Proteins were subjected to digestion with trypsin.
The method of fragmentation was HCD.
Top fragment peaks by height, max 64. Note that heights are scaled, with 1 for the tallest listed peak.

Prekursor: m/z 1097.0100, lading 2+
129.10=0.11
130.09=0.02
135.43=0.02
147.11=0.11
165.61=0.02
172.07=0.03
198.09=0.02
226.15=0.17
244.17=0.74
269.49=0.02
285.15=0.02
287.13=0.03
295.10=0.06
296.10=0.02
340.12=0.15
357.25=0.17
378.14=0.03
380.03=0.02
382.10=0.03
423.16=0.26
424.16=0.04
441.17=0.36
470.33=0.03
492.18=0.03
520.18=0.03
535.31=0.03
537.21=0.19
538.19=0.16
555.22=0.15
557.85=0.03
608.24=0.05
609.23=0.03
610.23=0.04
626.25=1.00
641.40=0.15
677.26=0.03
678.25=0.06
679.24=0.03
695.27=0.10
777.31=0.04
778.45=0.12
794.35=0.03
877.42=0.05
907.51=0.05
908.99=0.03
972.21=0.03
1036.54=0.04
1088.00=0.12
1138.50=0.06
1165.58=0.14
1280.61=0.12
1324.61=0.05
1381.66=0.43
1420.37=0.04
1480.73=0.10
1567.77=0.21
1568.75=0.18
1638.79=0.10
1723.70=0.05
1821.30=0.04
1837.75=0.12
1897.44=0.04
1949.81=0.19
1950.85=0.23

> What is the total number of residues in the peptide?
Its length is 21 residues.

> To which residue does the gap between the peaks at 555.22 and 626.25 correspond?
The interval measures 71.03 and matches alanine (A), residue mass 71.04.

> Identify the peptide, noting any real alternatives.
* [Gln->pyro-Glu]-QGGNTNASVTDEEEHGNILPK (99%)

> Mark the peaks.
129.10 (y1-H2O), 130.09 (y1-NH3), 147.11 (y1), 172.07 (int GN), 198.09 (a3), 226.15 (y2-H2O), 244.17 (y2), 285.15 (int GNI), 340.12 (b4), 357.25 (y3), 423.16 (b5-H2O), 441.17 (b5), 470.33 (y4), 537.21 (b6-H2O), 538.19 (b6-NH3), 555.22 (b6), 608.24 (b7-H2O), 609.23 (b7-NH3), 626.25 (b7), 641.40 (y6), 695.27 (b8-H2O), 778.45 (y7), 794.35 (b9-H2O), 907.51 (y8), 1036.54 (y9), 1088.00 (precursor-H2O++), 1165.58 (y10), 1280.61 (y11), 1381.66 (y12), 1480.73 (y13), 1567.77 (y14), 1638.79 (y15), 1723.70 (b17)

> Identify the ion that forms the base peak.
The signal at m/z 626.25 corresponds to b7, namely the first 7 residues (QGGNTNA), charge 1+.

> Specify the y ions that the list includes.
y1, y2, y3, y4, y6, y7, y8, y9, y10, y11, y12, y13, y14 and y15.

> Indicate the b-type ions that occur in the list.
b4, b5, b6, b7 and b17.